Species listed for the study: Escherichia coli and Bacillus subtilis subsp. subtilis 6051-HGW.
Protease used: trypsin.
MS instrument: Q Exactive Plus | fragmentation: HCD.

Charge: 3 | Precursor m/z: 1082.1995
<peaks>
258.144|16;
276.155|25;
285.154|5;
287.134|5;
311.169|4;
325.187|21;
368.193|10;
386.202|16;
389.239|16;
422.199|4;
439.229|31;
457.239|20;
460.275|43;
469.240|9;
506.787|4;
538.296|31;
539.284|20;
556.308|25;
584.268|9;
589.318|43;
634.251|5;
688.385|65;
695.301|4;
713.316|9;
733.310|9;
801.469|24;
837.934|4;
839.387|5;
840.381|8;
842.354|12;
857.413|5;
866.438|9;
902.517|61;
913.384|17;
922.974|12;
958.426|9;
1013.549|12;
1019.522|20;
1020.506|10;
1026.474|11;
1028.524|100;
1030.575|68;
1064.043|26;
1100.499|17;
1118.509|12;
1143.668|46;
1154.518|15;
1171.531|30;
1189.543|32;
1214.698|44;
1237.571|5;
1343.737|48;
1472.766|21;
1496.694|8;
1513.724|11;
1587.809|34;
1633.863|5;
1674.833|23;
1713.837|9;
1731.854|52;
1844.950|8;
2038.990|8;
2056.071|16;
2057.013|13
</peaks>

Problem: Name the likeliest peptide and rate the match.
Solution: GLNTAVGDEGGFAPNLGSN[Deamidated]EEALQTIVEAIEK, 98%

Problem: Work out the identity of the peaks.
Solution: 258.144 is y2-H2O; 276.155 is y2; 285.154 is b3; 287.134 is internal-NTA; 325.187 is internal-PNL; 368.193 is b4-H2O; 386.202 is b4; 389.239 is y3; 439.229 is b5-H2O; 457.239 is b5; 460.275 is y4; 469.240 is internal-PNLGS; 506.787 is y9-H2O++; 538.296 is b6-H2O; 539.284 is b6-NH3; 556.308 is b6; 584.268 is internal-PNLGSN[Deamidated]; 589.318 is y5; 688.385 is y6; 801.469 is y7; 839.387 is b9-H2O; 866.438 is y16++; 902.517 is y8; 922.974 is y17++; 1013.549 is y9-NH3; 1019.522 is y19-H2O++; 1028.524 is y19++; 1030.575 is y9; 1064.043 is y20++; 1100.499 is b12-H2O; 1118.509 is b12; 1143.668 is y10; 1171.531 is b13-H2O; 1189.543 is b13; 1214.698 is y11; 1343.737 is y12; 1496.694 is b16-NH3; 1513.724 is b16; 1587.809 is y14; 1674.833 is y15; 1713.837 is y16-H2O; 1731.854 is y16; 1844.950 is y17